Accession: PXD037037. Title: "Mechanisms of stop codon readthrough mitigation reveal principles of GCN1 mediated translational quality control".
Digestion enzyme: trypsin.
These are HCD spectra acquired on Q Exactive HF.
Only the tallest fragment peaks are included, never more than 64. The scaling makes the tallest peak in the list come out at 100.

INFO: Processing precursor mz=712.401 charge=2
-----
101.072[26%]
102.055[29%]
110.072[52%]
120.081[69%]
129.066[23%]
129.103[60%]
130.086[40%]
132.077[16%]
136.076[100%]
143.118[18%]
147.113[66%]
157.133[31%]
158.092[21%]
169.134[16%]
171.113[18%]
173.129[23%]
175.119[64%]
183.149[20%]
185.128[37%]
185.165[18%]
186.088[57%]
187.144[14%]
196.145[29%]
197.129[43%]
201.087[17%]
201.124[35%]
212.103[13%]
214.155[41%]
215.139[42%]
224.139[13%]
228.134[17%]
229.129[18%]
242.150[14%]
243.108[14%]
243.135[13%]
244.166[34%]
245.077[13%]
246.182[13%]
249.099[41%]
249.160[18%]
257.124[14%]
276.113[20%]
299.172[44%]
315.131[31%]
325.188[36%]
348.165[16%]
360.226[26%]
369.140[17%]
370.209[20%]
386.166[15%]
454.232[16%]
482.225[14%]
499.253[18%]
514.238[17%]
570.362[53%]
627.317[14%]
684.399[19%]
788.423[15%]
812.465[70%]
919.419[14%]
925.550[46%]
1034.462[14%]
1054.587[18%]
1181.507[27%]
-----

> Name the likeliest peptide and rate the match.
LANAEIGANPINVK (high)

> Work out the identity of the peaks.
[(812.465, "y8"), (147.113, "y1"), (129.103, "y1-H2O"), (570.362, "y5"), (925.550, "y9"), (299.172, "b3"), (130.086, "y1-NH3"), (185.128, "b2"), (325.188, "internal-NPI"), (157.133, "a2"), (315.131, "internal-NAE"), (102.055, "immonium E"), (360.226, "y3"), (370.209, "b4"), (684.399, "y6"), (499.253, "b5"), (1054.587, "y10"), (386.166, "internal-ANAE"), (242.150, "internal-IGA"), (482.225, "b5-NH3"), (243.108, "internal-GAN"), (257.124, "internal-ANA"), (246.182, "y2")]

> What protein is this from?
Argonaute protein wago-4 (wago-4, O62275, Caenorhabditis elegans), residues 500 to 513.

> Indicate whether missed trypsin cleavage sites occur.
No.

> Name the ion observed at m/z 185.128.
The peak at m/z 185.128 is assigned to b2, which represents the first 2 residues (LA), charge 1+.